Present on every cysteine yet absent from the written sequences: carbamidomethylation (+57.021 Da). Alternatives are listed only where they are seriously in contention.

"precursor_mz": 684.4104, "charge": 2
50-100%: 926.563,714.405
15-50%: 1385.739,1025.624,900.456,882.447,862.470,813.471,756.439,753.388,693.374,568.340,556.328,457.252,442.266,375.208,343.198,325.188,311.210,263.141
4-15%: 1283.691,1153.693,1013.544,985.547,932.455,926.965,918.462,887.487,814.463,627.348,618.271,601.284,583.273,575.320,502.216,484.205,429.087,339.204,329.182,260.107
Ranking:
1. LTQVLVPLLEDK - fairly high
Chemical formula: C63H110N14O19; Monoisotopic mass: 1366.8072 Da; Error: -0.7 ppm; Explained intensity: 42%; Backbone bonds with an ion: 5 of 11; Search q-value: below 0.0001; Protein: PBS lyase HEAT repeat-like domain protein (MXAN_5192, Q1D1X8); Protein positions: 151-162
Assignments: [(325.19, "b3-H2O"), (329.18, "int TQV"), (343.20, "b3"), (442.27, "b4"), (568.34, "y10-H2O(2+)"), (714.41, "y6"), (813.47, "y7"), (926.56, "y8"), (1025.62, "y9"), (1153.69, "y10")]

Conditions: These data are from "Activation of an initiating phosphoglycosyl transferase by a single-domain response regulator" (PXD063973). The specimen is from Myxococcus xanthus DK 1622. The protease here was trypsin. Instrument used: Orbitrap Exploris 480. Fragmentation used: HCD.